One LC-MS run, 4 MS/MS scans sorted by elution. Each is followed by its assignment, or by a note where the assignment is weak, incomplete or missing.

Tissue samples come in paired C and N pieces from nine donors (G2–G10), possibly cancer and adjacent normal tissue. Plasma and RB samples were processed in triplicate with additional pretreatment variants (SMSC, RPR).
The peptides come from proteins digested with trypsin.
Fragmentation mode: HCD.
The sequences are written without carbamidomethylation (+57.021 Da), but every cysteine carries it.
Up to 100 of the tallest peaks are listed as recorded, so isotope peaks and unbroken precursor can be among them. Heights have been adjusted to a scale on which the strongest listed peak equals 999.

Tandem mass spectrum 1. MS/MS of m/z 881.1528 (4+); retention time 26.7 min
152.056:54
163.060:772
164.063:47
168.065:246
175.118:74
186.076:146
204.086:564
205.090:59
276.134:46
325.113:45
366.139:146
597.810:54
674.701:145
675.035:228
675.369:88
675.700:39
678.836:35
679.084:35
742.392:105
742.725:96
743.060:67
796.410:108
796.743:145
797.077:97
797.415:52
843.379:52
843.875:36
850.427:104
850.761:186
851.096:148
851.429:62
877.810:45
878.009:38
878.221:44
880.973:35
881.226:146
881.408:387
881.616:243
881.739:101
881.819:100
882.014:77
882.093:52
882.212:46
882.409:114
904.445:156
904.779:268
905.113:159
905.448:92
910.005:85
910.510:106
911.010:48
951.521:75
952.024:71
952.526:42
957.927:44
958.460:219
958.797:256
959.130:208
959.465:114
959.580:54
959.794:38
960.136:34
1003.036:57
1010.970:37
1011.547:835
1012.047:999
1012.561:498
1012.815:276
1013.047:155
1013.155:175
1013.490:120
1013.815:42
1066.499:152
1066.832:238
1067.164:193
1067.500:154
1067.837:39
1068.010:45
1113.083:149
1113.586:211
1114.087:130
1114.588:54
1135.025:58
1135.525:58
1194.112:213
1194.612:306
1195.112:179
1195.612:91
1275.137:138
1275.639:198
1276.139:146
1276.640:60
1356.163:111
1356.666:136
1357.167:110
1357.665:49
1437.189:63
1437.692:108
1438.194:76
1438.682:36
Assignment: FQVN(HexNAc2Hex8)NTRPPHVQLLR
Estimated probability: 90%
Observed mass: 3520.582 Da
Residues whose order the peaks leave open: F1-Q2, V3-R7, P8-L14
Ions assigned: [(175.118, "y1+"), (959.580, "y8+"), (276.134, "b2+"), (168.065, "oxonium HexNAc-2H2O"), (186.076, "oxonium HexNAc-H2O"), (204.086, "oxonium HexNAc"), (366.139, "oxonium HexHexNAc"), (674.701, "Y1+++"), (742.392, "Y2+++"), (796.410, "Y3+++"), (850.427, "Y4+++"), (904.445, "Y5+++"), (910.005, "Y0++"), (1011.547, "Y1++"), (1113.083, "Y2++"), (1194.112, "Y3++"), (1275.137, "Y4++"), (1356.163, "Y5++"), (205.090, "oxonium HexNAc 13C"), (675.035, "Y1+++ 13C"), (675.369, "Y1+++ 13C2"), (675.700, "Y1+++ 13C3"), (742.725, "Y2+++ 13C"), (743.060, "Y2+++ 13C2"), (796.743, "Y3+++ 13C"), (797.077, "Y3+++ 13C2"), (797.415, "Y3+++ 13C3"), (850.761, "Y4+++ 13C"), (851.096, "Y4+++ 13C2"), (851.429, "Y4+++ 13C3"), (904.779, "Y5+++ 13C"), (905.113, "Y5+++ 13C2"), (905.448, "Y5+++ 13C3"), (910.510, "Y0++ 13C"), (911.010, "Y0++ 13C2"), (1012.047, "Y1++ 13C"), (1113.586, "Y2++ 13C"), (1114.087, "Y2++ 13C2"), (1114.588, "Y2++ 13C3"), (1194.612, "Y3++ 13C"), (1195.112, "Y3++ 13C2"), (1195.612, "Y3++ 13C3"), (1275.639, "Y4++ 13C"), (1276.139, "Y4++ 13C2"), (1276.640, "Y4++ 13C3"), (1356.666, "Y5++ 13C"), (1357.167, "Y5++ 13C2"), (1357.665, "Y5++ 13C3")]

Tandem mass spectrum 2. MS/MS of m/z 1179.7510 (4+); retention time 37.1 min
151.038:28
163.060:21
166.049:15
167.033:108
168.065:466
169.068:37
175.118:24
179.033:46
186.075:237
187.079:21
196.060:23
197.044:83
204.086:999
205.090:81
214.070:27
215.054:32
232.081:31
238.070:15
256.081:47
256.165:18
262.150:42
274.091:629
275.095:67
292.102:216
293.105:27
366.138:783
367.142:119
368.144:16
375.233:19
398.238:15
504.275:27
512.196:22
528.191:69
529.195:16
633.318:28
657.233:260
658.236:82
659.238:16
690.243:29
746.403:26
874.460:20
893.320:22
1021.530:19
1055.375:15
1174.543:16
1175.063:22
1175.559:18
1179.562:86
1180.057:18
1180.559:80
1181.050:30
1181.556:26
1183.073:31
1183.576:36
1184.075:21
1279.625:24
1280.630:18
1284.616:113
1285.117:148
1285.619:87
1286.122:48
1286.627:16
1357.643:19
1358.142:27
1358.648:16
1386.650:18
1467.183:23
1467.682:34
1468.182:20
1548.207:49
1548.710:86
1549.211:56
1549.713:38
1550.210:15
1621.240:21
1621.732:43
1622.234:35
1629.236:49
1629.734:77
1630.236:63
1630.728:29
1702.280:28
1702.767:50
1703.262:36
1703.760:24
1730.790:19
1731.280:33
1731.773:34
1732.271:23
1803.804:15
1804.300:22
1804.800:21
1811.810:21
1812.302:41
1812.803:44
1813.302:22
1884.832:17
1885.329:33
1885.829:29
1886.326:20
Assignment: AALAAFNAQNN(HexNAc4Hex5Fuc1NeuAc2)GSNFQLEEISR
Estimated probability: 90%
Observed mass: 4714.975 Da
Residues whose order the peaks leave open: A1-L3, F6-N11, G12-N14
Ions assigned: [(175.118, "y1+"), (262.150, "y2+"), (375.233, "y3+"), (504.275, "y4+"), (633.318, "y5+"), (746.403, "y6+"), (874.460, "y7+"), (1021.530, "y8+"), (1279.625, "y11+"), (256.165, "b3+"), (398.238, "b5+"), (1803.804, "y16-NH3+"), (168.065, "oxonium HexNAc-2H2O"), (186.075, "oxonium HexNAc-H2O"), (204.086, "oxonium HexNAc"), (274.091, "oxonium NeuAc-H2O"), (292.102, "oxonium NeuAc"), (366.138, "oxonium HexHexNAc"), (512.196, "oxonium HexHexNAcFuc"), (528.191, "oxonium Hex2HexNAc"), (657.233, "oxonium HexHexNAcNeuAc"), (1183.073, "Y0++"), (1284.616, "Y1++"), (1357.643, "Y1+Fuc++"), (1467.183, "Y3++"), (1548.207, "Y4++"), (1629.236, "Y5++"), (169.068, "oxonium HexNAc-2H2O 13C"), (187.079, "oxonium HexNAc-H2O 13C"), (205.090, "oxonium HexNAc 13C"), (275.095, "oxonium NeuAc-H2O 13C"), (293.105, "oxonium NeuAc 13C"), (367.142, "oxonium HexHexNAc 13C"), (368.144, "oxonium HexHexNAc 13C2"), (529.195, "oxonium Hex2HexNAc 13C"), (658.236, "oxonium HexHexNAcNeuAc 13C"), (659.238, "oxonium HexHexNAcNeuAc 13C2"), (1183.576, "Y0++ 13C"), (1184.075, "Y0++ 13C2"), (1280.630, "y11+ 13C"), (1285.117, "Y1++ 13C"), (1285.619, "Y1++ 13C2"), (1286.122, "Y1++ 13C3"), (1358.142, "Y1+Fuc++ 13C"), (1358.648, "Y1+Fuc++ 13C2"), (1467.682, "Y3++ 13C"), (1468.182, "Y3++ 13C2"), (1548.710, "Y4++ 13C"), (1549.211, "Y4++ 13C2"), (1549.713, "Y4++ 13C3"), (1629.734, "Y5++ 13C"), (1630.236, "Y5++ 13C2"), (1630.728, "Y5++ 13C3"), (1804.800, "y16-NH3+ 13C")]

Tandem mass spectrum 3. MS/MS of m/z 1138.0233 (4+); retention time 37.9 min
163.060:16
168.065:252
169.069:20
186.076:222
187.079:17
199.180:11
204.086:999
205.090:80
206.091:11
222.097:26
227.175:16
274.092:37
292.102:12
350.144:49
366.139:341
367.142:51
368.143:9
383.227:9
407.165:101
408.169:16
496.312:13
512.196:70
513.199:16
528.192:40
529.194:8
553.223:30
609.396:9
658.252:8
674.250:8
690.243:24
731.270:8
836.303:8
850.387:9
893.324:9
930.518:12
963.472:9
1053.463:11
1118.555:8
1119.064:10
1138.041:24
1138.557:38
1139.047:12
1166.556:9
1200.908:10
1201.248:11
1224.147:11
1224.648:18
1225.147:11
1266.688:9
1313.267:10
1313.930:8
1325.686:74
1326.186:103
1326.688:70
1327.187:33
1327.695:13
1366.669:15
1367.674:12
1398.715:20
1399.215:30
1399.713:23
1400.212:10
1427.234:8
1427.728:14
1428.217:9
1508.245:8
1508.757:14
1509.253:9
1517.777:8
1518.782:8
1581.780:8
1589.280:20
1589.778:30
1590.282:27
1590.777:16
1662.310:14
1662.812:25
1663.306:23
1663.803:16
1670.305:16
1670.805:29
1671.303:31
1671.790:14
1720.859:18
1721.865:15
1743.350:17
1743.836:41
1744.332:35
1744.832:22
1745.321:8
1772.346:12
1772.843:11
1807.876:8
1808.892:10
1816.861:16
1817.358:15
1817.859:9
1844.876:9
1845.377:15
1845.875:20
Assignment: unknown
Observed mass: 4548.064 Da

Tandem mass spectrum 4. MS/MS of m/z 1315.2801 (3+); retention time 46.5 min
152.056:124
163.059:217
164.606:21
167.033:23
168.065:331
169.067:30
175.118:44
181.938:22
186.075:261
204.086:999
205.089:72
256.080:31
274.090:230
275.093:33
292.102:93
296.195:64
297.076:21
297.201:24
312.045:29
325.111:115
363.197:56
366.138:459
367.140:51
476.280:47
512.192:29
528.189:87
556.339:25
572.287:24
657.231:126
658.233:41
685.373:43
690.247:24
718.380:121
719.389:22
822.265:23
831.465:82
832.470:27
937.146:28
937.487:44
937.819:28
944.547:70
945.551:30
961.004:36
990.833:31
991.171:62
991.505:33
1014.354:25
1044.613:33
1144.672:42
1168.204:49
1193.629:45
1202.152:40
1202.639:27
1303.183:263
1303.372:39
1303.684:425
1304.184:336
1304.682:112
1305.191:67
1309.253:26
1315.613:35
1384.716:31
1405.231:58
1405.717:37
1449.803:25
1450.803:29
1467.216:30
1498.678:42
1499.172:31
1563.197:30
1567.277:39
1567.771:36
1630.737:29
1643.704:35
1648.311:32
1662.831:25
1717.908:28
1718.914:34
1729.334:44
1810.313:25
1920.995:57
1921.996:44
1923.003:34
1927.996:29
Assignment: LSLLEEPGNGTFTVILNQLTSR with an N-glycan of about 1541 Da, composition not settled, taking the precursor as the M+1 isotope peak
Estimated probability: 90%
Observed mass: 3942.818 Da
Ions assigned: [(175.118, "y1+"), (363.197, "y3+"), (476.280, "y4+"), (718.380, "y6+"), (831.465, "y7+"), (944.547, "y8+"), (1144.672, "y10+"), (1449.803, "y13+"), (1717.908, "y16+"), (685.373, "b6+"), (296.195, "b3-H2O+"), (168.065, "oxonium HexNAc-2H2O"), (186.075, "oxonium HexNAc-H2O"), (204.086, "oxonium HexNAc"), (366.138, "oxonium HexHexNAc"), (528.189, "oxonium Hex2HexNAc"), (990.833, "Y3+++"), (1303.183, "Y1++"), (169.067, "oxonium HexNAc-2H2O 13C"), (205.089, "oxonium HexNAc 13C"), (297.201, "b3-H2O+ 13C"), (367.140, "oxonium HexHexNAc 13C"), (719.389, "y6+ 13C"), (832.470, "y7+ 13C"), (945.551, "y8+ 13C"), (991.171, "Y3+++ 13C"), (991.505, "Y3+++ 13C2"), (1303.684, "Y1++ 13C"), (1304.184, "Y1++ 13C2"), (1304.682, "Y1++ 13C3"), (1450.803, "y13+ 13C"), (1718.914, "y16+ 13C")]